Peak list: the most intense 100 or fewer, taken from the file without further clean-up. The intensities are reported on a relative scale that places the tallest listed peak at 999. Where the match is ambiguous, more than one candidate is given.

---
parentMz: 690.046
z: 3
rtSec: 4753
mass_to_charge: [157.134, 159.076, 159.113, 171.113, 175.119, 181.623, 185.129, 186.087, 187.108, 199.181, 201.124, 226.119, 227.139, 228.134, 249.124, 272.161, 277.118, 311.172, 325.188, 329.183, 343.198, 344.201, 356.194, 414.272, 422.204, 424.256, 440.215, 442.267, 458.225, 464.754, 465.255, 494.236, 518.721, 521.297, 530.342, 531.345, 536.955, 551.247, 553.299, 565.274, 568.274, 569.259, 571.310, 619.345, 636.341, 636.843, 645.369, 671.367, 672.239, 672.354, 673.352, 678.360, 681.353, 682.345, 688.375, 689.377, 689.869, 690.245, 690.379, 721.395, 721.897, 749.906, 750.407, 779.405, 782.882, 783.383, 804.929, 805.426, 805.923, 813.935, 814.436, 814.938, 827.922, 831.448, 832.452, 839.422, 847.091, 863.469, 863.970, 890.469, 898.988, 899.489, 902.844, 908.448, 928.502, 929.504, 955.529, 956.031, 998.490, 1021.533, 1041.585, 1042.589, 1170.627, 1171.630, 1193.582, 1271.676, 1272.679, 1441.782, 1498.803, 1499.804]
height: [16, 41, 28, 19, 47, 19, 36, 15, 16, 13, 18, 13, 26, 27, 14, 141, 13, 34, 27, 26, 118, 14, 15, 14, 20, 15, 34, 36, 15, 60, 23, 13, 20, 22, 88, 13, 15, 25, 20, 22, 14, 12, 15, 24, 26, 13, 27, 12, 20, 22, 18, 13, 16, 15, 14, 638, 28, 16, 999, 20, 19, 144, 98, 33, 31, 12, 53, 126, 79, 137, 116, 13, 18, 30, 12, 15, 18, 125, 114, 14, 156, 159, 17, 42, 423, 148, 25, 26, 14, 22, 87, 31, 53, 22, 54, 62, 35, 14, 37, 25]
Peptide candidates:
* SAIAVQGGLTELPWDGGLKR | high, 99%
Formula: C92H150N26O28
Bonds covered: 14 of 19
Observed mass: 2067.116 Da
Residues the ladder does not order: S1-A2, G8-L9, G16-K19
Peak identities:
928.502 y8
899.489 y17(2+) M+1
898.988 y17(2+)
929.504 y8 M+1
749.906 y14(2+)
272.161 b3
813.935 y15(2+)
805.426 y15-NH3(2+)
863.469 y16(2+)
343.198 b4
814.436 y15(2+) M+1
863.970 y16(2+) M+1
750.407 y14(2+) M+1
530.342 y5
1041.585 y9
805.923 y15-NH3(2+) M+1
1271.676 y11
464.754 y8(2+)
1170.627 y10
804.929 y15-H2O(2+)
175.119 y1
159.076 b2
1498.803 y14
185.129 internal-AI
442.267 b5
1272.679 y11 M+1
1042.589 y9 M+1
831.448 y7
325.188 b4-H2O
228.134 internal-VQ
645.369 y6
636.341 y11(2+)
956.031 y18(2+) M+1
329.183 internal-GGLT
955.529 y18(2+)
1499.804 y14 M+1
465.255 y8(2+) M+1
1171.630 y10 M+1
521.297 y9(2+)
721.395 y13(2+)
553.299 b6-NH3
721.897 y13(2+) M+1
171.113 internal-AV
157.134 internal-AI-CO
424.256 b5-H2O
356.194 internal-AVQG
186.087 internal-QG
890.469 y17-NH3(2+)
414.272 a5
344.201 b4 M+1
1441.782 y13
814.938 y15(2+) M+2
531.345 y5 M+1
636.843 y11(2+) M+1
832.452 y7 M+1
Probable co-eluting peptide: SVGDLETLAFDGR [z=2] - b2 187.108, y4 494.236, y5 565.274, y6 678.360, y7 779.405, y8 908.448, y9 1021.533, y11 1193.582

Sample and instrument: Derived from Cricetulus griseus. The proteins had been digested by trypsin. Peptides were fragmented with HCD and the spectra were recorded on Orbitrap Eclipse.